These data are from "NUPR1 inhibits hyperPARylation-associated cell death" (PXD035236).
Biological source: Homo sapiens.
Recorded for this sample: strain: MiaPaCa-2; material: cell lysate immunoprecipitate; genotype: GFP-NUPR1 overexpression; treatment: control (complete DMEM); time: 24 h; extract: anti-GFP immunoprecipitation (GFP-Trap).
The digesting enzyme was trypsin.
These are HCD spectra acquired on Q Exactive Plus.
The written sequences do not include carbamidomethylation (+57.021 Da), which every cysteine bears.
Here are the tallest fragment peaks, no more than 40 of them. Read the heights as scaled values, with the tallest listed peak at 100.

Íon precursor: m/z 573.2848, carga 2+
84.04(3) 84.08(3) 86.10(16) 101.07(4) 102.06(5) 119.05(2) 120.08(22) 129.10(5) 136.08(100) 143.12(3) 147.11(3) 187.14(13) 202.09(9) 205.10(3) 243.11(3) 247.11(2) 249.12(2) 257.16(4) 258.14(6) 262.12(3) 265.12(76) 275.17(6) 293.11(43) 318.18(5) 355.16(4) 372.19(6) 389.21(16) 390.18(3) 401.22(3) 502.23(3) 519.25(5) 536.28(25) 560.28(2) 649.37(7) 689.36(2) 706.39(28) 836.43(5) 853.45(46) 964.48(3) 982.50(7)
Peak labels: 84.04 imm E-H2O | 84.08 imm K-NH3 | 86.10 imm L/I | 101.07 imm Q | 102.06 imm E | 120.08 imm F | 129.10 y1-H2O | 136.08 imm Y | 147.11 y1 | 205.10 internal FG | 243.11 internal NQ | 257.16 y2-H2O | 258.14 y2-NH3 | 262.12 internal FN | 265.12 a2 | 275.17 y2 | 293.11 b2 | 318.18 internal FGI | 372.19 y3-NH3 | 389.21 y3 | 390.18 internal FNQ | 519.25 y4-NH3 | 536.28 y4 | 649.37 y5 | 689.36 y6-NH3 | 706.39 y6 | 836.43 y7-NH3 | 853.45 y7 | 964.48 y8-H2O | 982.50 y8
Ranked matches: {"YEFGIFNQK": "99%"}
Modifications: none
Formula: C55H76N12O15
Calculated monoisotopic mass: 1144.5553 Da
Backbone bonds with an ion: 8 of 8
Neutral mass: 1144.555 Da